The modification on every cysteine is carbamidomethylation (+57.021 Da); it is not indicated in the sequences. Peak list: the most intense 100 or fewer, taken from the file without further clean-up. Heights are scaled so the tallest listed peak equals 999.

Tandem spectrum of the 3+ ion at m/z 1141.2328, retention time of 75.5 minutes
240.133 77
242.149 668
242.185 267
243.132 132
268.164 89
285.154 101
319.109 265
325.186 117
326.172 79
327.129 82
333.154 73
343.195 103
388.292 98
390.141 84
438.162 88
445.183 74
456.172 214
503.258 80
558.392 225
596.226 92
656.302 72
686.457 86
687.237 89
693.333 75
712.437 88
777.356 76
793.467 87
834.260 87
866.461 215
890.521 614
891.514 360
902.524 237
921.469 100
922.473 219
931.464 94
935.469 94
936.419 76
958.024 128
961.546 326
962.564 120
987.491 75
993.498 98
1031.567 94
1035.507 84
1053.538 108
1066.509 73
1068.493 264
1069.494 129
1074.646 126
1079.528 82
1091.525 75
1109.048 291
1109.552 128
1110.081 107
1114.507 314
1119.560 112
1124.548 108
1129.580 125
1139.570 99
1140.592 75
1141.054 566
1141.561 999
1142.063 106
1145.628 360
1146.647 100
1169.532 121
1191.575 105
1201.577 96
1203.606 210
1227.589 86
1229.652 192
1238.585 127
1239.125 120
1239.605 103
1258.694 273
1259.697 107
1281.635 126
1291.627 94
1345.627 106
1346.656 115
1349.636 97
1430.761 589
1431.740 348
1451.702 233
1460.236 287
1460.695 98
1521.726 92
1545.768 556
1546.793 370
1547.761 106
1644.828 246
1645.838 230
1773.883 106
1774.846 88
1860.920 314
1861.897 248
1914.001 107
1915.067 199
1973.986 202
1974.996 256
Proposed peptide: LQTTENCVAFGQVLSEVDGDLNESEQGLLKK
Probability correct: 0.99
Alternatives: none
Elemental formula: C145H237N39O54S | Calculated mass: 3420.6719 Da | Precursor error: +1.4 ppm | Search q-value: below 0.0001 | Organism: Phaeodactylum tricornutum | Precursor neutral mass: 3420.677 Da
Assigned peaks: 388.292: y3, 558.392: y5, 686.457: y6, 902.524: y8, 1031.567: y9, 1145.628: y10, 1258.694: y11, 1430.761: y13, 1545.768: y14, 1644.828: y15, 1773.883: y16, 1860.920: y17, 1973.986: y18, 987.491: y18 2+, 1129.580: y21 2+, 242.149: b2, 343.195: b3, 1349.636: b12, 325.186: b3-H2O, 326.172: b3-NH3, 285.154: int. GQV, 333.154: int. FGQ, 445.183: int. NCVA, 1259.697: y11 isotope, 1645.838: y15 isotope, 1974.996: y18 isotope

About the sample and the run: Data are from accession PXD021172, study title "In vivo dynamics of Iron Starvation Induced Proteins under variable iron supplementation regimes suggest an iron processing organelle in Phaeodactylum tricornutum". The sample comes from Phaeodactylum tricornutum. Sample conditions: material: cells. The digest was prepared with trypsin. MS instrument: Q Exactive Plus.